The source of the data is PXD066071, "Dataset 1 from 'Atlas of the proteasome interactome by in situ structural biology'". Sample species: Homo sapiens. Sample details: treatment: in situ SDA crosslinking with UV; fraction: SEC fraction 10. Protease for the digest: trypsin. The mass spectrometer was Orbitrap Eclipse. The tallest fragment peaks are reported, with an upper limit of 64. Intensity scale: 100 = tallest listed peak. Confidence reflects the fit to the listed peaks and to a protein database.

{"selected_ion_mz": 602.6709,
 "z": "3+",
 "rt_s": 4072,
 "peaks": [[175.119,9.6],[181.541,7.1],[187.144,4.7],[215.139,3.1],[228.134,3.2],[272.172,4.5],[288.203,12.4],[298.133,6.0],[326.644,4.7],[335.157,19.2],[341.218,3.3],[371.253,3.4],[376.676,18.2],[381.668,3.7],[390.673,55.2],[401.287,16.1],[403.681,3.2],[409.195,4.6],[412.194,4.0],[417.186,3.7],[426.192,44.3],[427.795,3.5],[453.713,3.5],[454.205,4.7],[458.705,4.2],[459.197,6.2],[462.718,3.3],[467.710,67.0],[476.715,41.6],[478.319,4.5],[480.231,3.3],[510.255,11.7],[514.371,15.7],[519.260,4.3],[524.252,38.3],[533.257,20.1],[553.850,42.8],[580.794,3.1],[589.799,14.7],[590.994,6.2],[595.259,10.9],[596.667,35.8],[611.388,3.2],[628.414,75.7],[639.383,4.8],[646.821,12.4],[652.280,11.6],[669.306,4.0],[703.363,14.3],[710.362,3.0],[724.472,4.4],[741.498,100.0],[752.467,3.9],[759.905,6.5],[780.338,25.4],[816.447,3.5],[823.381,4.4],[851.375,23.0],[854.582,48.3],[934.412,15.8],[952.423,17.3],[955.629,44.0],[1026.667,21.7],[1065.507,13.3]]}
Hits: {"RHDADGQATLLNLLLR": "very high, 99%"}
Mods: none | Chemical formula: C77H132N26O24 | Theoretical neutral mass: 1804.9908 Da | Explained intensity: 85% | Bond coverage: 13 of 15 | Peptide ends: one end was not made by the enzyme
Ions assigned: 175.119 y1 | 187.144 int TL-CO | 215.139 int TL | 228.134 int LN | 288.203 y2 | 298.133 b5++ | 326.644 b6++ | 341.218 int LLN | 371.253 y6++ | 381.668 b7-H2O++ | 390.673 b7++ | 401.287 y3 | 409.195 b3 | 417.186 b8-H2O++ | 426.192 b8++ | 427.795 y7++ | 467.710 b9-H2O++ | 476.715 b9++ | 478.319 y8++ | 480.231 b4 | 514.371 y4 | 524.252 b10-H2O++ | 533.257 b10++ | 580.794 b11-H2O++ | 589.799 b11++ | 595.259 b5 | 596.667 prec-H2O+++ | 611.388 y5-NH3 | 628.414 y5 | 646.821 b12++ | 652.280 b6 | 703.363 b13++ | 724.472 y6-NH3 | 741.498 y6 | 759.905 b14++ | 780.338 b7 | 816.447 b15++ | 823.381 a8 | 851.375 b8 | 854.582 y7 | 934.412 b9-H2O | 952.423 b9 | 955.629 y8 | 1026.667 y9 | 1065.507 b10